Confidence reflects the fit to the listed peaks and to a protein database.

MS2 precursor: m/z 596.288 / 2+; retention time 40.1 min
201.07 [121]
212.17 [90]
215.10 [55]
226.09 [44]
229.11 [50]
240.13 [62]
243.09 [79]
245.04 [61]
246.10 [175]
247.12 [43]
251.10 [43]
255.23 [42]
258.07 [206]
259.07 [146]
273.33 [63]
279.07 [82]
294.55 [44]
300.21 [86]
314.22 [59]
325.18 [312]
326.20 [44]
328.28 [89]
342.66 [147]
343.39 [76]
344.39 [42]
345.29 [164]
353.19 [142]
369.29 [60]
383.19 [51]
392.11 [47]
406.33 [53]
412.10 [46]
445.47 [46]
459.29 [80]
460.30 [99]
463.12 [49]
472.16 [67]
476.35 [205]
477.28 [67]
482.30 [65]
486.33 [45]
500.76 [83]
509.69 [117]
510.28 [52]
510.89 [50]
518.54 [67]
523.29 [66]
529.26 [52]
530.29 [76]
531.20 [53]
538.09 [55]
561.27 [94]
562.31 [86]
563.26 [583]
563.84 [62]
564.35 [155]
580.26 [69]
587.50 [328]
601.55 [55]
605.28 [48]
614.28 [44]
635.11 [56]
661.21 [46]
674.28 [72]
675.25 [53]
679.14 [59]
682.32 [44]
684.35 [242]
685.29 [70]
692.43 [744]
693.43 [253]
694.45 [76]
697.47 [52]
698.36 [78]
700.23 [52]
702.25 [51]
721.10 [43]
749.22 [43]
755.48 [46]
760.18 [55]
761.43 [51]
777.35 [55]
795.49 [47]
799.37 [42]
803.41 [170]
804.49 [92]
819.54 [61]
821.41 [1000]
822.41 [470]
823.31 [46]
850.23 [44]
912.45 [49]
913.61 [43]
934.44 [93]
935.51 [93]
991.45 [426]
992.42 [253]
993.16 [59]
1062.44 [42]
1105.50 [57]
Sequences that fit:
  EAGLEESMVAR | secure
PTMs: none
Chemical formula: C48H82N14O19S
Intensity explained: 54%
Bond coverage: 9 of 10
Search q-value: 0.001
Annotated peaks: b2 = 201.07 | y2-NH3 = 229.11 | b3-H2O = 240.13 | y2 = 246.10 | b3 = 258.07 | y3-NH3 = 328.28 | y3 = 345.29 | b4-H2O = 353.19 | y4 = 476.35 | y4 iso1 = 477.28 | b5-H2O = 482.30 | y5 = 563.26 | prec-H2O++ = 587.50 | y6-H2O = 674.28 | y6 = 692.43 | y6 iso1 = 693.43 | b7-H2O = 698.36 | y7-H2O = 803.41 | y7-H2O iso1 = 804.49 | y7 = 821.41 | y7 iso1 = 822.41 | y8 = 934.44 | y9 = 991.45 | y9 iso1 = 992.42 | y10 = 1062.44

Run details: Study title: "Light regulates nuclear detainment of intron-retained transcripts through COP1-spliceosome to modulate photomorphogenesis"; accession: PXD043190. The sample material stems from Arabidopsis thaliana. Experimental condition: genotype: DCS5 overexpression (YFP tag); treatment: immunoprecipitation bait DCS5 (YFP tag). Proteolysis: trypsin. Data were collected with HCD fragmentation on Orbitrap Fusion. The fragment scans are low resolution (about ±0.5 m/z).